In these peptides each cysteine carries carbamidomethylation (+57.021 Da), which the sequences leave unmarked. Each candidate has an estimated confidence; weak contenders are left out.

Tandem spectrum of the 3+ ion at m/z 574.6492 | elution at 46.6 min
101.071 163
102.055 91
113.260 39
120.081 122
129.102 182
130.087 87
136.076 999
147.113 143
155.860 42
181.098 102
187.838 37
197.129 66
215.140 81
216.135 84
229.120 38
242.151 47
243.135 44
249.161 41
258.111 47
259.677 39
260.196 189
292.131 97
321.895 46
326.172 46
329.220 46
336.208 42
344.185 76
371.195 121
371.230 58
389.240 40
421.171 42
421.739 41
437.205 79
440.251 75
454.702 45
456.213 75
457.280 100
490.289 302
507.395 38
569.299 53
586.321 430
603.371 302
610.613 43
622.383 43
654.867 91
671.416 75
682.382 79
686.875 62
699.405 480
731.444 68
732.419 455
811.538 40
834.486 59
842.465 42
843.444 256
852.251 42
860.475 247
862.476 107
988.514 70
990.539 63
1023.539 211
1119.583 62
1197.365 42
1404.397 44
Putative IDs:
1. SKLQEIYQELTELK 70%
2. SKLQEIYQELTQ[Deamidated]LK 20%
Another sequence also explains some of the peaks.
Neutral mass: 1720.926 Da
Annotated peaks for the leading candidate: immonium Y (136.076) | b(6) (699.405) | y(6) (732.419) | b(5) (586.321) | y(5) (603.371) | y(4) (490.289) | y(7)-NH3 (843.444) | y(7) (860.475) | y(8) (1023.539) | y(2) (260.196) | y(1)-H2O (129.102) | immonium Q (101.071) | y(1) (147.113) | int LQE (371.195) | b(7) (862.476) | b(4) (457.280) | int YQ (292.131) | immonium E (102.055) | y(1)-NH3 (130.087) | b(2) (216.135) | int LT (215.140) | b(6)-NH3 (682.382) | int ELT (344.185) | b(4)-NH3 (440.251) | int LT-H2O (197.129) | b(8) (990.539) | b(9) (1119.583) | y(3)-H2O (371.230) | b(5)-NH3 (569.299) | int LQ (242.151) | int QE (258.111) | b(3) (329.220) | int ELT-H2O (326.172) | int EI (243.135) | y(7)-H2O (842.465) | int YQE (421.171) | y(7)-H2O++ (421.739) | y(3) (389.240)

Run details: Species of origin: Homo sapiens. Enzyme used for proteolysis: trypsin. Fragmentation method: HCD.